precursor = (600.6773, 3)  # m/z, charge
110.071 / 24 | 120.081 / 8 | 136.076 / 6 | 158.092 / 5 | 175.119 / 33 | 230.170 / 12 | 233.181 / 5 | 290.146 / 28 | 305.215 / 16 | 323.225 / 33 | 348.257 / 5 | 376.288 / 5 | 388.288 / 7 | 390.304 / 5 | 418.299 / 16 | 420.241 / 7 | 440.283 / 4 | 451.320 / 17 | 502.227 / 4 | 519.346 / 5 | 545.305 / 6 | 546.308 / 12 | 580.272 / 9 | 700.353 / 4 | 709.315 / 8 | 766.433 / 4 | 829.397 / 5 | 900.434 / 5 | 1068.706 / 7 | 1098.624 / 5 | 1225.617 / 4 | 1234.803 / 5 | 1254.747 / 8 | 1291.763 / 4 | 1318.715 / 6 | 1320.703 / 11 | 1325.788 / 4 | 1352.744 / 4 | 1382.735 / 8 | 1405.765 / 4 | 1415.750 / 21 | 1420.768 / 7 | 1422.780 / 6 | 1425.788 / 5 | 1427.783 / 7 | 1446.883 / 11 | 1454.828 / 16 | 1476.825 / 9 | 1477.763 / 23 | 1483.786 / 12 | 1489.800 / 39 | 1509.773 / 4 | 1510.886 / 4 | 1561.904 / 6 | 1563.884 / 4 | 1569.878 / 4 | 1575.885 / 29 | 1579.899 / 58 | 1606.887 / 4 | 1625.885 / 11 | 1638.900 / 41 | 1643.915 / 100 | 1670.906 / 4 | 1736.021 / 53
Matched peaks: 175.119 (y1 +R), 290.146 (y2 +D), 502.227 (y4 +PD), 1382.735 (y9), 418.299 (b1 +(+304.21)-L), 519.346 (b2 +T), 1510.886 (b8), 158.092 (y1-NH3), 1234.803 (b6-CH4SO), 1446.883 (b8-CH4SO), 1561.904 (b9-CH4SO), 390.304 (a1), 305.215 (intact tag)
Putative peptide: (+304.21)-LTLSM(+15.99)K(+304.21)PDDR - 90%
Share of listed intensity explained: 17%
Cleavages seen: 5 of 9
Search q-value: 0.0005
Protein: Presequence protease, mitochondrial (Pitrm1, A0A0G2K6D5)
Residues: 499-508
Organism: Rattus norvegicus
Measured neutral mass: 1799.010 Da

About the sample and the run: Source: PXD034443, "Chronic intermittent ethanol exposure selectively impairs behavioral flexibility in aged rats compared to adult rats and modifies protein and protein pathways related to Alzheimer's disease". This one is from Rattus norvegicus. Digestion was done with trypsin. Mass spectrometer used: Q Exactive HF.